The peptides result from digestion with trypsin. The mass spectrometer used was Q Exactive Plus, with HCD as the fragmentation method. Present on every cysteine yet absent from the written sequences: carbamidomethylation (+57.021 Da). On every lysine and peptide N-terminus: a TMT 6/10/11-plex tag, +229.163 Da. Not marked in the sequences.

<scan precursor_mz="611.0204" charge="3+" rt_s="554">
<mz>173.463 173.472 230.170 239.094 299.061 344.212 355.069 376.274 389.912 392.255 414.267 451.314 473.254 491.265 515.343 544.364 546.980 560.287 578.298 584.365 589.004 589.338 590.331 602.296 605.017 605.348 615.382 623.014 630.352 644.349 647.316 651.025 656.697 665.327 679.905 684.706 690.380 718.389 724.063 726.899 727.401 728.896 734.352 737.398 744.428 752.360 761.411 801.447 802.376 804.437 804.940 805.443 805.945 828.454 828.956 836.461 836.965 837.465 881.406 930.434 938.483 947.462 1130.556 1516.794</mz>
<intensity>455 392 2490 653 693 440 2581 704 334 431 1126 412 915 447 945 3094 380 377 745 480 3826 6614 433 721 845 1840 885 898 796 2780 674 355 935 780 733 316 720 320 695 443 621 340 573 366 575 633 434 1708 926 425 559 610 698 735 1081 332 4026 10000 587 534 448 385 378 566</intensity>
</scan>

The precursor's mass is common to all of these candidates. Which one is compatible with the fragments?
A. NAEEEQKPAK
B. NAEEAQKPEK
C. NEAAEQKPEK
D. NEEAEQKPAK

Option D, NEEAEQKPAK.

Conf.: very high
Peak identities:
376.274: y1
544.364: y3
451.314: y4²⁺
515.343: y5²⁺
615.382: y7²⁺
679.905: y8²⁺
744.428: y9²⁺
344.212: b1
473.254: b2
602.296: b3
802.376: b5
930.434: b6
644.349: b7²⁺
605.017: precursor-H2O³⁺
605.348: precursor-NH3³⁺
230.170: intact tag